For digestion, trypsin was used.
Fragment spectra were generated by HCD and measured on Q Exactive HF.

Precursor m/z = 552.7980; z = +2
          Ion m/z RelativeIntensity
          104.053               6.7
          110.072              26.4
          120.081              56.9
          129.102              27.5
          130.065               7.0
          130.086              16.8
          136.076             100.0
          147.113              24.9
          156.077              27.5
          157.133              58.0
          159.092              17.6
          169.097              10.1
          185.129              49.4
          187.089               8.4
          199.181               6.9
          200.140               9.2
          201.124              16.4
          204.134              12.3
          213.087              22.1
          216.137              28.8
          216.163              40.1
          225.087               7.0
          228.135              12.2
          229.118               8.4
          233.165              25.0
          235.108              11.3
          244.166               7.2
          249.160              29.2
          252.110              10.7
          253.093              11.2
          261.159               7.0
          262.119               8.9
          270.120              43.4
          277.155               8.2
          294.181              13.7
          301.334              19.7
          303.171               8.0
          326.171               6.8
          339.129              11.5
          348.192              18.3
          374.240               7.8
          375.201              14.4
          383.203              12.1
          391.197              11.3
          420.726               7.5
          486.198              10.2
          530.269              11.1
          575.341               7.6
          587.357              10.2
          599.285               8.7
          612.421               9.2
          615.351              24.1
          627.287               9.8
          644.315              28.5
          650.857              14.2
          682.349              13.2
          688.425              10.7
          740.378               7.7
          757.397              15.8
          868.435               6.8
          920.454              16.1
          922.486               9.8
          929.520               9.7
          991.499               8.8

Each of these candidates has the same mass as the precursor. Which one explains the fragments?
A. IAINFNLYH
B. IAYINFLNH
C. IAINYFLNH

Option B. In terms of matched b and y ions, the counts are 4 for A, 10 for B and 7 for C.

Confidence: high, 99%
Peak annotations: Imm-H 110.072, Imm-F 120.081, Imm-Y 136.076, y1 156.077, a2 157.133, b2 185.129, int IN-CO 200.140, int IN 228.135, int FL-CO 233.165, int AY 235.108, int YI-CO 249.160, y2-H2O 252.110, y2-NH3 253.093, int FL 261.159, int NF 262.119, y2 270.120, int YI 277.155, b3 348.192, int INF 375.201, y3 383.203, int YIN 391.197, y4 530.269, y5-NH3 627.287, y5 644.315, y6-NH3 740.378, y6 757.397, y7 920.454, y8 991.499